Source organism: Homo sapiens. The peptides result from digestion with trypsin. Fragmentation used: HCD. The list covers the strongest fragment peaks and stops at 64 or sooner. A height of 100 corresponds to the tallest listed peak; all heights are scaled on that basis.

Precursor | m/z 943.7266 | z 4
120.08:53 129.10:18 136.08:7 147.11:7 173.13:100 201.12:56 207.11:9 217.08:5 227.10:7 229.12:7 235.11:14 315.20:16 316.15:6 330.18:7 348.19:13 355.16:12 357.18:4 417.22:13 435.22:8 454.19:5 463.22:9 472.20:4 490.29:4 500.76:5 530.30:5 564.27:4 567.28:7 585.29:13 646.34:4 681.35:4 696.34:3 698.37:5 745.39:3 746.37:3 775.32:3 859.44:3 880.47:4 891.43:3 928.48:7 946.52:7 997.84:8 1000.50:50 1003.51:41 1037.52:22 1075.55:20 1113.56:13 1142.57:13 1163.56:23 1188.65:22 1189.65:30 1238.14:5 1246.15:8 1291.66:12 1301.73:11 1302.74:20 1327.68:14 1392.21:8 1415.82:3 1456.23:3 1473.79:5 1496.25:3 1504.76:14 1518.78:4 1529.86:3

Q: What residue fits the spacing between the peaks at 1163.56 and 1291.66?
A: That is a gap of 128.10, so it matches lysine (K) (residue mass 128.09).

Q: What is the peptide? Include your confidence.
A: SIFSLDTPEQYQEAFQKLQNIKYPSATNNTPAK, near certain, 99%

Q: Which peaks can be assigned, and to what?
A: 120.08 Imm-F, 129.10 y1-18, 136.08 Imm-Y, 147.11 y1, 173.13 a2, 201.12 b2, 207.11 internal-FS-28, 217.08 internal-DT, 227.10 internal-PE, 229.12 internal-LD, 235.11 internal-FS, 315.20 y3, 316.15 internal-SLD, 330.18 b3-18, 348.19 b3, 355.16 internal-PEQ, 357.18 internal-PSAT, 417.22 b4-18, 435.22 b4, 463.22 internal-FSLD, 500.76 y10^2, 530.30 y5, 646.34 y12^2, 745.39 y7, 746.37 b7-18, 775.32 internal-PEQYQE, 880.47 y16^2, 1000.50 y10, 1003.51 y26^3, 1163.56 y11, 1246.15 y22^2, 1291.66 y12, 1327.68 y23^2, 1456.23 y25^2, 1496.25 y26-17^2, 1504.76 y26^2, 1518.78 y14

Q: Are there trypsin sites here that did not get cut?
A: After K17 and K22; 2 in total.

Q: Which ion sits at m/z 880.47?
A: The peak at m/z 880.47 is assigned to y16^2, which represents the last 16 residues (LQNIKYPSATNNTPAK), charge 2+.